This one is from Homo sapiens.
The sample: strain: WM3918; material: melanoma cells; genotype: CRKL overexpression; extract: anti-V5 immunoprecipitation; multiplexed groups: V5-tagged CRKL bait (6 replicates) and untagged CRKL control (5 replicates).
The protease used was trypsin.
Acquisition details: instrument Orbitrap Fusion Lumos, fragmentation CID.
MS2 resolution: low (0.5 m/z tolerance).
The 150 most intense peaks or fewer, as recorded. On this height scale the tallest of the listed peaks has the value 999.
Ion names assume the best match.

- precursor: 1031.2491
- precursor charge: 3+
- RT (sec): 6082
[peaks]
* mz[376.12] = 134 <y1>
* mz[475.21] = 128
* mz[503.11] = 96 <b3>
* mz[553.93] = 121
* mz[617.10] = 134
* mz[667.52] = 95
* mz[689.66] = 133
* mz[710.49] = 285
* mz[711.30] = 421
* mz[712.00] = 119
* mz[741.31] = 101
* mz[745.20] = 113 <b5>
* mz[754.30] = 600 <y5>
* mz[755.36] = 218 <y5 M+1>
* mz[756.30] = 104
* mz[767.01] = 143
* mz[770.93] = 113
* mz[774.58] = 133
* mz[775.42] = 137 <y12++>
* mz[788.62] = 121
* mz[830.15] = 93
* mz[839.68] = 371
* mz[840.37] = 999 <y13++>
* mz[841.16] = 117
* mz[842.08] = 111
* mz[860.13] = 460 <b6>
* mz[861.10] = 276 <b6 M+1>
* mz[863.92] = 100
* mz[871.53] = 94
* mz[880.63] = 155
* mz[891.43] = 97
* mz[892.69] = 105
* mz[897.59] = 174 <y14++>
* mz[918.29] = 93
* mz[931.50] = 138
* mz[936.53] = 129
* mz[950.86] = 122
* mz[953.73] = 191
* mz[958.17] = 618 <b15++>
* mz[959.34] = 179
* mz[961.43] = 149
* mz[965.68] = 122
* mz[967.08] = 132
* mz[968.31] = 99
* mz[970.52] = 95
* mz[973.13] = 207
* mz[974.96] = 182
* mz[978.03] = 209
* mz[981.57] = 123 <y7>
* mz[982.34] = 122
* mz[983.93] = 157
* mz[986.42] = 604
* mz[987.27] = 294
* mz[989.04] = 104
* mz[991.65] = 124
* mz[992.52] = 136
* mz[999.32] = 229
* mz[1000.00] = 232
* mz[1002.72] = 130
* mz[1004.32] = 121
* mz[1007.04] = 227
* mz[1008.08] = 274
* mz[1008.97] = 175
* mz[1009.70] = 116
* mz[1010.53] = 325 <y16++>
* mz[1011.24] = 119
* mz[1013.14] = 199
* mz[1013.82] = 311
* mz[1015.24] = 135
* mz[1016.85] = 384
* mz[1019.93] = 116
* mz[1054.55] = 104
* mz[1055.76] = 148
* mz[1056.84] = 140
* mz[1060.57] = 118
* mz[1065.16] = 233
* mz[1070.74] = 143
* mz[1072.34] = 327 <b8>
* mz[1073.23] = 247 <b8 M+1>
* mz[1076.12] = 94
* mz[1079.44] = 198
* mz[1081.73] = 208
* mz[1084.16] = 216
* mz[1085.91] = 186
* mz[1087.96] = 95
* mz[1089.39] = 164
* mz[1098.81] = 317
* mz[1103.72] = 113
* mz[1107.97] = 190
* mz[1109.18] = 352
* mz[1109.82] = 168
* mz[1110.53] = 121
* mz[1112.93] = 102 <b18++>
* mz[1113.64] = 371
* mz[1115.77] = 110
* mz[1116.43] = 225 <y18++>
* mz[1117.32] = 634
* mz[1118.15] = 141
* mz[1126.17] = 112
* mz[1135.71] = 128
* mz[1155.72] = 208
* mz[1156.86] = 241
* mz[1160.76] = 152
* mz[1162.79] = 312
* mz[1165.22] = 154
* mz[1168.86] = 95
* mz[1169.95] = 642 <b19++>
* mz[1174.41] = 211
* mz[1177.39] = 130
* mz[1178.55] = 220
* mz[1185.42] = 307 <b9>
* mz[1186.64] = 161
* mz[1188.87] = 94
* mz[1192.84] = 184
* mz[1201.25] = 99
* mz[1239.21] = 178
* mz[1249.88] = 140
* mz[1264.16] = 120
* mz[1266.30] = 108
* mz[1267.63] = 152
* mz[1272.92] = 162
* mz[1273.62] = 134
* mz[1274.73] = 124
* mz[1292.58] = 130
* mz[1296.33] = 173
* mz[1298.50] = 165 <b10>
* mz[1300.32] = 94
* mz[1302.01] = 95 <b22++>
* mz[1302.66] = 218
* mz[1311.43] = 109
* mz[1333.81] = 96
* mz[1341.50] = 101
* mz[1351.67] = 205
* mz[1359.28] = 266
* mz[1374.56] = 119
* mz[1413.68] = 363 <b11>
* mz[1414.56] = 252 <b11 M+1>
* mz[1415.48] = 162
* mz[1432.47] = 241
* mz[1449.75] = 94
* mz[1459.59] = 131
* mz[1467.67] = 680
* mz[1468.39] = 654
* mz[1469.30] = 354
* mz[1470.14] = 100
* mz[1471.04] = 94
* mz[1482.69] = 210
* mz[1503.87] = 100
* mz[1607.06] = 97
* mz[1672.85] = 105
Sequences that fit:
1. [TMT6plex]-GSEIEDLVLLDEESRPVNLPPALK[TMT6plex] - 99%
Mods: a TMT 6/10/11-plex tag on the N-terminus and a TMT 6/10/11-plex tag on K24; Molecular formula: C132[13C]8H233N31[15N]2O44; Theoretical neutral mass: 3090.7218 Da; Error: +1.2 ppm; Explained intensity: 24%; Bonds covered: 14 of 23; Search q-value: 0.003; From protein: CDKN2A-interacting protein (CDKN2AIP, Q9NXV6); Position in protein: 551-574